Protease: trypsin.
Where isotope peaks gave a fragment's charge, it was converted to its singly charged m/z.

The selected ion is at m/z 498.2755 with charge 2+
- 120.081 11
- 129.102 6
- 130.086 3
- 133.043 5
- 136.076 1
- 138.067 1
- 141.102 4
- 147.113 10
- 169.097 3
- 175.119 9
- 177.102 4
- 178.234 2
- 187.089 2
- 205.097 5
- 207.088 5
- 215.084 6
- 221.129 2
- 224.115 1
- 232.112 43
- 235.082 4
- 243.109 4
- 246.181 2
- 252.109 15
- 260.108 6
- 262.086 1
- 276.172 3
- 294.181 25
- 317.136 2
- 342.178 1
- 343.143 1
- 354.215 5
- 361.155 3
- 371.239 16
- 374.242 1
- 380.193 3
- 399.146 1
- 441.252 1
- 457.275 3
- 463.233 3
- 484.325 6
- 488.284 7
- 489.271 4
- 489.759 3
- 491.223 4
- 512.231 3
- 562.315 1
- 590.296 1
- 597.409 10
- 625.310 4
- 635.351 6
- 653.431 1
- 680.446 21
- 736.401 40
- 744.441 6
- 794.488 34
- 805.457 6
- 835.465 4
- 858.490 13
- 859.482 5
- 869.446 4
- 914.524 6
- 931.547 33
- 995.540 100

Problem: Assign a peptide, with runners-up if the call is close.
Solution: HNM(+15.99)LIPVR
Est. probability: 99%

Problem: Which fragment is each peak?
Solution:
y1 175.119
y3 371.239
y4 484.325
y5 597.409
y6 744.441
y7 858.490
b2 252.109
b3 399.146
b4 512.231
b5 625.310
y3-NH3 354.215
y6-CH4SO 680.446
y7-CH4SO 794.488
b2-NH3 235.082
a2 224.115
p-H2O 2+ 489.271
p-NH3 2+ 489.759
p 995.540

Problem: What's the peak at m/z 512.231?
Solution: m/z 512.231 represents b4, namely the first 4 residues (HNML), charge 1+.

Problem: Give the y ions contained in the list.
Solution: y1, y3, y4, y5, y6 and y7.

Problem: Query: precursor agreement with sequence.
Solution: Error in ppm: -1.8 (calculated m/z 498.2764).